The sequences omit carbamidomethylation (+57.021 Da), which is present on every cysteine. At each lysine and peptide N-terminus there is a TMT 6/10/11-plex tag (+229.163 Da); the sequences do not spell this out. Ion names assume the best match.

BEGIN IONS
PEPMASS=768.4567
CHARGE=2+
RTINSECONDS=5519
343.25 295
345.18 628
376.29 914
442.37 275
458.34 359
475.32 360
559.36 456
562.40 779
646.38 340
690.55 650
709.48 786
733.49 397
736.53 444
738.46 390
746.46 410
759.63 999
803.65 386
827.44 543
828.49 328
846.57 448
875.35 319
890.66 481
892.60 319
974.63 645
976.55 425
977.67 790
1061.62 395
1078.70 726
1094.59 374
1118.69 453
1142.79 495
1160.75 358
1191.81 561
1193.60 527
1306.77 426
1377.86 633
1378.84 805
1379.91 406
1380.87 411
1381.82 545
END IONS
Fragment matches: 376.29 -> y1, 475.32 -> y2, 562.40 -> y3, 690.55 -> y4, 803.65 -> y5, 890.66 -> y6, 977.67 -> y7, 1078.70 -> y8, 1191.81 -> y9, 345.18 -> b1, 458.34 -> b2, 559.36 -> b3, 646.38 -> b4, 733.49 -> b5, 846.57 -> b6, 974.63 -> b7, 1061.62 -> b8, 1160.75 -> b9, 759.63 -> precursor-H2O++
ID: DLTSSLQSVK, 0.99
PTMs: only the fixed ones; Formula: C61[13C]8H120N14[15N]2O22; Precursor mass error: +1.1 ppm; Intensity explained: 53%; Organism: Homo sapiens; Observed mass: 1534.899 Da

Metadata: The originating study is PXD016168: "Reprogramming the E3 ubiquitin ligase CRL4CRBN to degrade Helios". The sample comes from Homo sapiens. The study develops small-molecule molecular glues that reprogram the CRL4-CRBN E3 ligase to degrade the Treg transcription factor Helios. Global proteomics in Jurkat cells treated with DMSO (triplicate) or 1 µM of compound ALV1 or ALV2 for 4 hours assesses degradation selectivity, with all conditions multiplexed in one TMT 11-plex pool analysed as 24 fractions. Experimental condition: run type: fraction series; strain: Jurkat; material: cells; health: T-cell acute lymphoblastic leukemia cell line; time: 4 hours; tmt channels: vehicle (DMSO) x3, ALV1 1 µM, ALV2 1 µM; fraction: 21. The digest was prepared with trypsin. For these measurements the instrument was Orbitrap Fusion Lumos and fragmentation was done by CID. Low-resolution MS/MS; allow 0.5 m/z on fragment masses.